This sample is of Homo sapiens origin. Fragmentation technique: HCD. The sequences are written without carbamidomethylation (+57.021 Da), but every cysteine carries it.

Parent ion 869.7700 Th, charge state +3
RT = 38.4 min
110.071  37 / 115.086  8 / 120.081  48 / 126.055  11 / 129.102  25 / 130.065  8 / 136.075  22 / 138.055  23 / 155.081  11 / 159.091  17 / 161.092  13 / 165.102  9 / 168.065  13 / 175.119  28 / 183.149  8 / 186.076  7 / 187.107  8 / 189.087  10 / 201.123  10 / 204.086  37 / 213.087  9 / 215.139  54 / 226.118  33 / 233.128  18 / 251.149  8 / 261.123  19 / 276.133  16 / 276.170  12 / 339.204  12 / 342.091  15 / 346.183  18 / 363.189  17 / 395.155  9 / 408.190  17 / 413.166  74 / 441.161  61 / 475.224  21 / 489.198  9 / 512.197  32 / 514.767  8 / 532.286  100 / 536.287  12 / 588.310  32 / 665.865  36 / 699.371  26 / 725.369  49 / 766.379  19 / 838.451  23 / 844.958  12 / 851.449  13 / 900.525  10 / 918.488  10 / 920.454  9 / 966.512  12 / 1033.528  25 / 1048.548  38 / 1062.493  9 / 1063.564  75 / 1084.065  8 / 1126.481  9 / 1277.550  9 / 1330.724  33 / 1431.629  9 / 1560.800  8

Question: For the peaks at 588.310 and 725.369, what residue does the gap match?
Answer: For a gap of 137.059, the match is histidine (H), with residue mass 137.059.

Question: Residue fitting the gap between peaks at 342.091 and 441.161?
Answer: Difference 99.070, in line with valine (V) (residue mass 99.068).

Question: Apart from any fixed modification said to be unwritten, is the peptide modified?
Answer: Yes. Reportable: cyclisation to pyroglutamate on the N-terminus.

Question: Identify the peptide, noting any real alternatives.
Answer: [-17.0265]-QDDVAPYFKTEPGLPQIHLEGNR (0.99)

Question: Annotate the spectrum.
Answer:
175.12 y1
346.18 y3
475.22 y4
588.31 y5
725.37 y6
363.19 y6 2+
838.45 y7
966.51 y8
1063.56 y9
532.29 y9 2+
1330.72 y12
665.87 y12 2+
1560.80 y14
844.96 y15 2+
918.49 y16 2+
1048.55 y18 2+
1084.07 y19 2+
342.09 b3
441.16 b4
512.20 b5
1431.63 b13
413.17 a4
155.08 internal PG
226.12 internal PQ
233.13 internal PY-CO
251.15 internal IH
261.12 internal PY
276.17 internal FK
339.20 internal LPQ
408.19 internal PYF
536.29 internal PYFK
766.38 internal PYFKTE
110.07 imm(H)
120.08 imm(F)
136.08 imm(Y)

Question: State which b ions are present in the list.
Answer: b3, b4, b5 and b13.

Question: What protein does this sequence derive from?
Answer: Protein sidekick-1 (SDK1, Q7Z5N4), residues 99 to 121.

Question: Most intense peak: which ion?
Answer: The m/z 532.286 peak is y9 2+, meaning the last 9 residues (PQIHLEGNR), charge 2+.

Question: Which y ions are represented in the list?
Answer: y1, y3, y4, y5, y6, y7, y8, y9, y12, y14, y15, y16, y18 and y19.